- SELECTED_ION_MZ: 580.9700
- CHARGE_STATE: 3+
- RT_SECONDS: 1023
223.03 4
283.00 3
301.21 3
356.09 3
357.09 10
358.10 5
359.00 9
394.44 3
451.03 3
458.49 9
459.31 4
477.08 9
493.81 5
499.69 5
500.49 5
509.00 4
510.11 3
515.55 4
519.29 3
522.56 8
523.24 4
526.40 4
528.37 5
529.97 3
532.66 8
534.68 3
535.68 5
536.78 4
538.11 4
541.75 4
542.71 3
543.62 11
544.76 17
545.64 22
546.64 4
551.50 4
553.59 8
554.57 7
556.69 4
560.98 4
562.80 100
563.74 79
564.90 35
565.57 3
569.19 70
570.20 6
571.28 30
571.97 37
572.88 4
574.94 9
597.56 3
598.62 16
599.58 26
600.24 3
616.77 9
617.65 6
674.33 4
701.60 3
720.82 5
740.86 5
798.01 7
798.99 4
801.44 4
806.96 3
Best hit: EDNKKPGKEDGNKPGK (fairly high, 95%)
Modifications: none
Elemental formula: C72H121N23O27
Calculated monoisotopic mass: 1739.8802 Da
Error: +4.6 ppm
Share of listed intensity explained: 12%
Backbone bonds with an ion: 5 of 15
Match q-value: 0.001
Protein match: Immunoglobulin G-binding protein A (spa, P38507)
Precursor neutral mass: 1739.888 Da
Residues the ladder does not order: E1-N3, K4-P6, G7-D10, N12-K13, P14-K16
Assignments:
y3: 301.21
b3: 359.00
b6 2+: 357.09
b10 2+: 571.28
b11 2+: 599.58
parent-H2O 3+: 574.94

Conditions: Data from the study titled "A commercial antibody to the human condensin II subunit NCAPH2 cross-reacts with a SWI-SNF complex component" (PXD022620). This sample is of Homo sapiens origin. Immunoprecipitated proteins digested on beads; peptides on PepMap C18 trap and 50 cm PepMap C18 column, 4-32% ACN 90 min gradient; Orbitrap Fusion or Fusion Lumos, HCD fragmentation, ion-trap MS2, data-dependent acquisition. Experimental condition: extract: on-bead tryptic digest of immunoprecipitate; method: Orbitrap Fusion Lumos, 50 cm C18 column. Enzymatic digestion was performed using trypsin. Frag. method: CID. Expect fragment mass errors of up to 0.5 m/z.